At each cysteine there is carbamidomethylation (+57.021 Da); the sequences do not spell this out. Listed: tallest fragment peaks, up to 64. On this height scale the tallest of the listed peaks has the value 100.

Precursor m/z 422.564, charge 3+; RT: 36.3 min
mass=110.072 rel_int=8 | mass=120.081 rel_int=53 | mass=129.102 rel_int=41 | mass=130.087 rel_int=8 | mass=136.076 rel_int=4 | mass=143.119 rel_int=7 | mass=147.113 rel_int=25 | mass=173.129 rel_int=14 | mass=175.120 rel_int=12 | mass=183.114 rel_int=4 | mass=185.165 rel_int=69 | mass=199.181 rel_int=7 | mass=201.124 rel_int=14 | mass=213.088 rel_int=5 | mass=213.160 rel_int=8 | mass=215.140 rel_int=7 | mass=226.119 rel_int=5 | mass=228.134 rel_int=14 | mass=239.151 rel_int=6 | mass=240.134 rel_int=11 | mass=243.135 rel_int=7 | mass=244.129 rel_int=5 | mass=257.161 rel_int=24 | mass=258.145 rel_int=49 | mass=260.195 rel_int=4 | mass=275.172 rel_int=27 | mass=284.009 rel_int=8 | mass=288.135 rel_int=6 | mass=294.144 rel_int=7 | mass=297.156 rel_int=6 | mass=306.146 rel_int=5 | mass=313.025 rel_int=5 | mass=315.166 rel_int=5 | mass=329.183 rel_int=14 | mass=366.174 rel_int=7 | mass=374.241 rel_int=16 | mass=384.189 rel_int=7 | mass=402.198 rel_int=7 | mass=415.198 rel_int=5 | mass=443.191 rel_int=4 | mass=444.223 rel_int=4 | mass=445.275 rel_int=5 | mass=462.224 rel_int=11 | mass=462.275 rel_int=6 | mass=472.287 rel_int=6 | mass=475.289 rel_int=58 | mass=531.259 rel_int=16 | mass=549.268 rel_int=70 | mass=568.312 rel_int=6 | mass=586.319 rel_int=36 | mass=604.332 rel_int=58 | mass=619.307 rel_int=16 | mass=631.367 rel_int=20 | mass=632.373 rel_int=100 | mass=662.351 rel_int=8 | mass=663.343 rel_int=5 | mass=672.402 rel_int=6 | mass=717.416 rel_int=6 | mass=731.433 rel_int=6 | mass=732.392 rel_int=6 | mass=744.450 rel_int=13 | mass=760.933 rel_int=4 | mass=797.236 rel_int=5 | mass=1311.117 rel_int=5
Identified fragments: 120.08 imm. F, 129.10 y1-18, 130.09 y1-17, 147.11 y1, 173.13 internal TV-28, 183.11 internal TV-18, 201.12 internal TV, 215.14 internal LQ[Deamidated]-28, 226.12 b2-18, 228.13 internal VQ, 243.14 internal LQ[Deamidated], 244.13 b2, 257.16 y2-18, 258.15 y2-17, 275.17 y2, 288.14 internal ASF-18, 297.16 b3-18, 306.15 internal ASF, 315.17 b3, 329.18 internal TVQ, 374.24 y3, 384.19 b4-18, 402.20 b4, 475.29 y4, 531.26 b5-18, 549.27 b5, 586.32 y5-18, 604.33 y5, 662.35 b6, 717.42 y6
Potential peptides: {"DKASFLQ[Deamidated]TVQK": 0.99}
Molecular formula: C56H92N14O19; Monoisotopic mass: 1264.6663 Da; Matched intensity: 61%; Organism: Homo sapiens; Observed mass: 1264.670 Da; Order not fixed by the main ion series: D1-K2

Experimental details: This one is from Homo sapiens. Protease for the digest: trypsin. The spectra were recorded with HCD fragmentation.